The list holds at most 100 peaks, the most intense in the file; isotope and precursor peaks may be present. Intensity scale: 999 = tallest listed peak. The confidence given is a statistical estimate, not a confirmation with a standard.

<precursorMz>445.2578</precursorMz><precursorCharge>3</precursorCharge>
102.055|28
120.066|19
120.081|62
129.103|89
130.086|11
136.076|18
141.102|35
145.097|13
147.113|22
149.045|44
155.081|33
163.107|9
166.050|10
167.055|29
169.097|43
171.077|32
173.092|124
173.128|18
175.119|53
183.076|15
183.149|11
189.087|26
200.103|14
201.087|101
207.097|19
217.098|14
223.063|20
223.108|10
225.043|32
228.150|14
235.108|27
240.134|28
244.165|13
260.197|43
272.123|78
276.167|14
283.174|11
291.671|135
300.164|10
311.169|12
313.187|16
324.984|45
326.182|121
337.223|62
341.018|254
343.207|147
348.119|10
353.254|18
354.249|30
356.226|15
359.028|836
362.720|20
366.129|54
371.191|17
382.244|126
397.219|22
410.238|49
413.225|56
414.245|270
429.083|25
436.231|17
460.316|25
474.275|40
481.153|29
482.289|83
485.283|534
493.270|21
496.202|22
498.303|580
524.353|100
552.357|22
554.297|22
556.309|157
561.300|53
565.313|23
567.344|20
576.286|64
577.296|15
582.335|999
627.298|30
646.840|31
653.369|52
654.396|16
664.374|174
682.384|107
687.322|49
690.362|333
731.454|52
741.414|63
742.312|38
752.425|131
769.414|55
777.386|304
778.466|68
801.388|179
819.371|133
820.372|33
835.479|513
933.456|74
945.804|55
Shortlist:
- AEAVKGPVPAAPAR (prob. 99%)
Mods: none
Elemental formula: C59H100N18O17
Monoisotopic mass: 1332.7514 Da
Intensity explained: 46%
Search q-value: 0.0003
Labelled peaks:
102.06 → imm(E)
141.10 → PA-CO internal
155.08 → GP internal
169.10 → PA internal
173.09 → a2
175.12 → y1
183.08 → b2-H2O
201.09 → b2
240.13 → PAA internal
272.12 → b3
283.17 → KGP internal
291.67 → y6^2+
311.17 → AAPA internal
326.18 → y3-NH3
343.21 → y3
356.23 → AVKG internal
371.19 → b4
382.24 → VKGP internal
397.22 → y4-NH3
414.25 → y4
482.29 → y10^2+
485.28 → y5
556.31 → b6
565.31 → y6-NH3
567.34 → y12^2+
582.34 → y6
664.37 → y7-NH3
752.43 → b8
835.48 → y9

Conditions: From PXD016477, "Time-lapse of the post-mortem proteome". Taxon: Mus musculus. The sample: strain: CBB6F1; material: mandible (dentary); genotype: wild type; treatment: post-mortem at 21 °C; time: 24 h post-mortem. Proteins were cut into peptides with trypsin. Data were collected on Q Exactive.